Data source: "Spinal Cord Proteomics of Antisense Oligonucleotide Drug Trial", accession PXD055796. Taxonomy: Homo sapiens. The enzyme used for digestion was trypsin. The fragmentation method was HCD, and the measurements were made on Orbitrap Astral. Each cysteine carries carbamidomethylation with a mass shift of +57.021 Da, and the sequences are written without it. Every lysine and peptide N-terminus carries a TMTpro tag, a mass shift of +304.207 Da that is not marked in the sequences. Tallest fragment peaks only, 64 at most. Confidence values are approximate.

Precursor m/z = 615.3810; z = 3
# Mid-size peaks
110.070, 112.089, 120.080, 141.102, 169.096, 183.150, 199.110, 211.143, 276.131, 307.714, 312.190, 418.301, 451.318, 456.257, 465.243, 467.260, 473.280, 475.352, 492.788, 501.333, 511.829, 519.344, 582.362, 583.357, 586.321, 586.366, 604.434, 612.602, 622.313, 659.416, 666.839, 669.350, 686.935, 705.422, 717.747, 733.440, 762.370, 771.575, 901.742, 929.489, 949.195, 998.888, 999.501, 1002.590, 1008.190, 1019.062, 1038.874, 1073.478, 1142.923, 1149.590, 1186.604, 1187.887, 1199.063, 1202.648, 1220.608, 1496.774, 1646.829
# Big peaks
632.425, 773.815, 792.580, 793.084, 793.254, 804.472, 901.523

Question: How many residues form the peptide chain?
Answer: Residue count: 14.

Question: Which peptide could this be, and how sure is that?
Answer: ITIPITPAFLGQLR
Confidence in the match: 0.99

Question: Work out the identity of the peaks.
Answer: [(473.280, "y4"), (586.366, "y5"), (733.440, "y6"), (804.472, "y7"), (901.523, "y8"), (1002.590, "y9"), (418.301, "b1"), (519.344, "b2"), (632.425, "b3"), (456.257, "y4-NH3"), (492.788, "y9-H2O++"), (705.422, "y13-NH3++"), (501.333, "b2-H2O"), (604.434, "a3"), (312.190, "int. TIP"), (120.080, "imm F")]